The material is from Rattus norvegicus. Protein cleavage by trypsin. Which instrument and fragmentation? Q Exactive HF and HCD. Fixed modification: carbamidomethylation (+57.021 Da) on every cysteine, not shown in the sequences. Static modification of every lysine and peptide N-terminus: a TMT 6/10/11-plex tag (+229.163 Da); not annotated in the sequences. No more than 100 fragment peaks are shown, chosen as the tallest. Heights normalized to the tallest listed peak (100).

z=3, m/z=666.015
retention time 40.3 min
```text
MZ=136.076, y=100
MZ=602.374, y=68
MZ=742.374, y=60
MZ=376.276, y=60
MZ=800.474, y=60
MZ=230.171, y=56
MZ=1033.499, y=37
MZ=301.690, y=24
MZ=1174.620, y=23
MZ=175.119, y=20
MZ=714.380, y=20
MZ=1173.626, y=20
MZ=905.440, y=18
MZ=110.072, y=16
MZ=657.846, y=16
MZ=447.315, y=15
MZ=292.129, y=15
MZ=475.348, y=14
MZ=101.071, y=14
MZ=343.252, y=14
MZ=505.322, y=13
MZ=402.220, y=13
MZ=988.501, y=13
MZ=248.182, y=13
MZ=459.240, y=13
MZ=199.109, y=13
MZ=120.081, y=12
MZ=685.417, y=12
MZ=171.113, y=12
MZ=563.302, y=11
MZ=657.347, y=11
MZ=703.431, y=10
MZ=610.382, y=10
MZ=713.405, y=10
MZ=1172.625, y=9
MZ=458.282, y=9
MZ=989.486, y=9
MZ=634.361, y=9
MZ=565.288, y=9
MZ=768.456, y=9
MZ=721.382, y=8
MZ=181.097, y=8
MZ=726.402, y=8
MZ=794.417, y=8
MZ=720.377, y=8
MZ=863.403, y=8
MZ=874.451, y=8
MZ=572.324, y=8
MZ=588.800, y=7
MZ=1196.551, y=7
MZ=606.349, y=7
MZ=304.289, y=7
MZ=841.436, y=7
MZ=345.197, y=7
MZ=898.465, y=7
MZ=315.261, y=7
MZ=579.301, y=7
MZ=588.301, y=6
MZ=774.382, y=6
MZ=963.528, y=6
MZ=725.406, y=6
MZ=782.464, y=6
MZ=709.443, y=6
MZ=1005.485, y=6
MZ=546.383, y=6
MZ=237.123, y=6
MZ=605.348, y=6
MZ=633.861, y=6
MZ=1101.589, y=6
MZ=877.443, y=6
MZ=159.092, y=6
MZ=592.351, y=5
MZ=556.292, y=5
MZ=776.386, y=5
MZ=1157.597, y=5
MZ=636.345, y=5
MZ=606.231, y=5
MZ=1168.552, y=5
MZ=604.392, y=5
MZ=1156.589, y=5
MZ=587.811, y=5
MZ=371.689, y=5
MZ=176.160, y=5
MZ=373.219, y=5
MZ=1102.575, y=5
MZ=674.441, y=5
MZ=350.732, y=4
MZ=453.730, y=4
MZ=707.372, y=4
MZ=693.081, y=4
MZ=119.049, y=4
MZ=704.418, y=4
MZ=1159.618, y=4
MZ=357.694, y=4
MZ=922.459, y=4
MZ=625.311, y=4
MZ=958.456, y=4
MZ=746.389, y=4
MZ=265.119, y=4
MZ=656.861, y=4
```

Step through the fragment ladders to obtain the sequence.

The precursor at m/z 666.015 with charge 3+ has a neutral mass of 1995.023 Da.

y series, C-terminal residue first, counted from water plus a proton (19.018):
y1 376.276: +357.258 = K(+229.16)
y2 505.322: +129.046 = E
y3 602.374: +97.052 = P
y4 703.431: +101.057 = T
y5 800.474: +97.043 = P
y6 963.528: +163.054 = Y
Step from the final y ion to the whole peptide (MH+): 1032.50 = a stretch of undetermined residues

We read the b series from the N-terminus, starting from a proton (1.007):
b2 402.220: +401.213 = a gap that may be D + G, after taking off the terminal +229.16 (this step gives no order)
b3 459.240: +57.020 = G
b4 556.292: +97.052 = P
b5 742.374: +186.082 = W
b6 905.440: +163.066 = Y
b7 1033.499: +128.059 = Q
b8 1196.551: +163.052 = Y

Sequence with mass gaps: {401.213}GPWYQYPTPEK.

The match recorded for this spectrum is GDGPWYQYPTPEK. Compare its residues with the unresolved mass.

The gap of 401.213 is (tmt)-GD, calculated 401.211.
The peptide's calculated mass is 1995.014 Da.

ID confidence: 99%
Fragment matches: y1 376.276 | y2 505.322 | y3 602.374 | y3++ 301.690 | y4 703.431 | y5 800.474 | y6 963.528 | b2 402.220 | b3 459.240 | b4 556.292 | b5 742.374 | b6 905.440 | b7 1033.499 | b8 1196.551 | y4-H2O 685.417 | y5-H2O 782.464 | a5 714.380 | a6 877.443 | int(PT-CO) 171.113 | int(PT-H2O) 181.097 | int(PT) 199.109 | int(YQ) 292.129 | imm Q 101.071 | imm Y 136.076 | imm W 159.092 | intact tag 230.171
Probable co-eluting peptide: IFDDAYK (2+, m/z 665.38): b3 605.348 | y3 610.382 | b4 720.377 | y4 725.406